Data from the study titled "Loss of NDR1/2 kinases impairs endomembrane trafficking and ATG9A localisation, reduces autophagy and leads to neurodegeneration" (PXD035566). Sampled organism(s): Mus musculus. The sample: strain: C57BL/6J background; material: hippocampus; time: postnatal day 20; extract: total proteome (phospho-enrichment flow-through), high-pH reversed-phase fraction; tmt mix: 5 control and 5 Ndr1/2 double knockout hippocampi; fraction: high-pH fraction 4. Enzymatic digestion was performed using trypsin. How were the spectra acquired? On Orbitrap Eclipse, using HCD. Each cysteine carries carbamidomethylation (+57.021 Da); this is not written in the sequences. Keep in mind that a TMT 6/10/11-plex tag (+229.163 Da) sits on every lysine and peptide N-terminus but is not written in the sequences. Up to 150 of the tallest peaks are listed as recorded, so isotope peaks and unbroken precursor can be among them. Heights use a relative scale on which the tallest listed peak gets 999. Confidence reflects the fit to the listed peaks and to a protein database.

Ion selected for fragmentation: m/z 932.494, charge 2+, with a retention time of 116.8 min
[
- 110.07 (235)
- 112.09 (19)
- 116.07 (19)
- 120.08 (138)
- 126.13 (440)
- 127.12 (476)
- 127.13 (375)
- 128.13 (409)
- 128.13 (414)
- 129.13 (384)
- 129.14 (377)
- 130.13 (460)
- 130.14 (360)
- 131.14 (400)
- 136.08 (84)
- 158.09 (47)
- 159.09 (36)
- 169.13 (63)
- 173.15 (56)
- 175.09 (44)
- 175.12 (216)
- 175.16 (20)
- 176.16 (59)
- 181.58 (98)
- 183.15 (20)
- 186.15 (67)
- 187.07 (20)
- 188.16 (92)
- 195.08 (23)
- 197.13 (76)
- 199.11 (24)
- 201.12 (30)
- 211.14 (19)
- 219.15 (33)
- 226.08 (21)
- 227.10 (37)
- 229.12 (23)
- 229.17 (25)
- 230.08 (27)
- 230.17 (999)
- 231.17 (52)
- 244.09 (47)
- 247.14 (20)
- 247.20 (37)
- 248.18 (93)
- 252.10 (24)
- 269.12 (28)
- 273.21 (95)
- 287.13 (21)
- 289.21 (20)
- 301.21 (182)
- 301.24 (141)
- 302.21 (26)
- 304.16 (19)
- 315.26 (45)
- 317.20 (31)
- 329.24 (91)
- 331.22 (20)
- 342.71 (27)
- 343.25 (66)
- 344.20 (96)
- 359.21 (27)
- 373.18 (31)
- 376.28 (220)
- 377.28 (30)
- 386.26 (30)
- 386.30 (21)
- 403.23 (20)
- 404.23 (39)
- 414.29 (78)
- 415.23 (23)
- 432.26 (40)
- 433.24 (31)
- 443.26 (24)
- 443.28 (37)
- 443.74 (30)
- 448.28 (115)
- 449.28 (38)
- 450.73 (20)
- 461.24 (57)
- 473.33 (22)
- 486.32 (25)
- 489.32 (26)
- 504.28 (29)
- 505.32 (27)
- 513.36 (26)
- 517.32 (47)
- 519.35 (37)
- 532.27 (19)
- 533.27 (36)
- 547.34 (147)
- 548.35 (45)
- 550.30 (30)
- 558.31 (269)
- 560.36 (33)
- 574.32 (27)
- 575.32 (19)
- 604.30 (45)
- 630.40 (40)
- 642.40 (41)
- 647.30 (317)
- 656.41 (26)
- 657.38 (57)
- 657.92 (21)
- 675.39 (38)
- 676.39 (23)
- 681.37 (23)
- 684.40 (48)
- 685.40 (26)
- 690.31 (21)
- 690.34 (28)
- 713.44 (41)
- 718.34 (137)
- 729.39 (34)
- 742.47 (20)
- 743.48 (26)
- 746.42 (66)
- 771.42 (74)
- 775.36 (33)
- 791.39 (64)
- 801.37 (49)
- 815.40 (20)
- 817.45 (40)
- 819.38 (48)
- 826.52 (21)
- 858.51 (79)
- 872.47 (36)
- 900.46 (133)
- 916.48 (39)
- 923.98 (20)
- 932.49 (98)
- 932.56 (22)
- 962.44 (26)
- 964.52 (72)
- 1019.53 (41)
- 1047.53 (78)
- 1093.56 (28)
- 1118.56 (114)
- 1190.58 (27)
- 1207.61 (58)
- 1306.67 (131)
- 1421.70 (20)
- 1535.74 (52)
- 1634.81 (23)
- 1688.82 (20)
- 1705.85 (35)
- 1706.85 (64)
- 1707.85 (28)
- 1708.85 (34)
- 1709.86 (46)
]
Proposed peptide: VNDVNEFAPVFVER
Assignment confidence: 0.99
Theoretical neutral mass: 1862.9730 Da; Matched intensity: 61%; Backbone bonds with an ion: 12 of 13; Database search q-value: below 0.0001; Protein match: Calsyntenin-3 (Clstn3, Q99JH7); Residues: 135-148; Organism: Mus musculus; Neutral mass: 1862.973 Da
Fragment assignments:
- cleaved tag, 230.17
- reporter, 127.12
- reporter, 130.13
- reporter, 126.13
- reporter, 128.13
- reporter, 128.13
- reporter, 131.14
- reporter, 129.13
- reporter, 129.14
- reporter, 127.13
- reporter, 130.14
- b3, 558.31
- y1, 175.12
- a1, 301.24
- immonium F, 120.08
- b6, 900.46
- y11, 1306.67
- b8, 1118.56
- precursor^2, 932.49
- int. PVF, 344.20
- b1, 329.24
- b7, 1047.53
- b5, 771.42
- y8, 964.52
- y6, 746.42
- y10, 1207.61
- b4, 657.38
- cleaved tag M+1, 231.17
- y13, 1535.74
- y1-NH3, 158.09
- y10^2, 604.30
- a7, 1019.53
- y7, 817.45
- b2, 443.28
- y4-NH3, 533.27
- a6, 872.47
- y6-NH3, 729.39
- y4, 550.30
- y9, 1093.56
- y10-NH3, 1190.58
- int. PVFV, 443.26
- int. FAPV, 415.23
- y2-NH3, 287.13
- y3, 403.23
- y12, 1421.70
- precursor-NH3^2, 923.98
- immonium R-NH3, 112.09
- y2, 304.16